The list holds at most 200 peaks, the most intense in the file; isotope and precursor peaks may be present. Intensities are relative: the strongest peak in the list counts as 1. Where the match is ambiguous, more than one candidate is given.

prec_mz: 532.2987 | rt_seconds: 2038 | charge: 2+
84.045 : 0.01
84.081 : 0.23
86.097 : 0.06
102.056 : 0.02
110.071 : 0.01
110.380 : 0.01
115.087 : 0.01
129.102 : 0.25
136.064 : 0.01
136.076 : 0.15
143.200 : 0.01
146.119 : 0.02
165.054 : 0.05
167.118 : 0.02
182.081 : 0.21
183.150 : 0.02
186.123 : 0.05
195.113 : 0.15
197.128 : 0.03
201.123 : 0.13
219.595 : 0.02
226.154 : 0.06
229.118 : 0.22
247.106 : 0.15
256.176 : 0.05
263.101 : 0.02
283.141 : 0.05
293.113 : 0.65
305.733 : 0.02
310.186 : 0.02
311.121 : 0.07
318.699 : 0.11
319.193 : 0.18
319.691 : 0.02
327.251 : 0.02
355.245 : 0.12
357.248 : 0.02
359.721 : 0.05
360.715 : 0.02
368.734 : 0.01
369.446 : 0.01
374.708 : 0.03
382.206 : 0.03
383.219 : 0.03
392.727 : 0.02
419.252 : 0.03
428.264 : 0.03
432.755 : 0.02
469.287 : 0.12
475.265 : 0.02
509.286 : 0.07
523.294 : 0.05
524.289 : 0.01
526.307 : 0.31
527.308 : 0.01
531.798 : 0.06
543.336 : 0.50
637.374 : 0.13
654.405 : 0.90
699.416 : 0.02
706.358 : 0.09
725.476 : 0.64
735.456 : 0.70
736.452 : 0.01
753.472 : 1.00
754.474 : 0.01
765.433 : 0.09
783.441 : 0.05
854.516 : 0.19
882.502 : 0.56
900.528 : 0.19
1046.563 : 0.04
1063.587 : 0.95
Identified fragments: [(182.081, "y1 +Y"), (311.121, "y2 +E"), (256.176, "b2 +RV"), (355.245, "b3 +V"), (469.287, "b4 +N"), (526.307, "b5 +G"), (654.405, "b6 +K"), (753.472, "b7 +V"), (293.113, "y2-H2O"), (509.286, "b5-NH3"), (637.374, "b6-NH3"), (318.699, "b6-H2O++"), (319.193, "b6-NH3++"), (735.456, "b7-H2O"), (432.755, "b8-H2O++"), (327.251, "a3"), (725.476, "a7"), (523.294, "precursor-H2O++"), (1063.587, "precursor"), (186.123, "int(GK)"), (201.123, "int(VE-CO)"), (229.118, "int(VE)"), (84.045, "immonium E-H2O"), (84.081, "immonium K-NH3"), (102.056, "immonium E"), (136.076, "immonium Y"), (319.691, "b6-NH3++ 13C"), (527.308, "b5 13C"), (754.474, "b7 13C")]
Ranked matches:
1. RVVNGKVEY | firm, 99%
Molecular formula: C47H78N14O14
Calculated monoisotopic mass: 1062.5822 Da
Mass error: +0.6 ppm
Matched intensity: 70%
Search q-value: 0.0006
Protein match: Chromobox protein homolog 3 (CBX3, Q13185)
Position in protein: 39-47
Precursor neutral mass: 1062.583 Da
Order taken from the database: R1-V2

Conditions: This sample is of Homo sapiens origin. Sample conditions: extract: MHC class I immunoprecipitated peptides. Proteolytic digestion was not part of the sample preparation. MS used: orbitrap.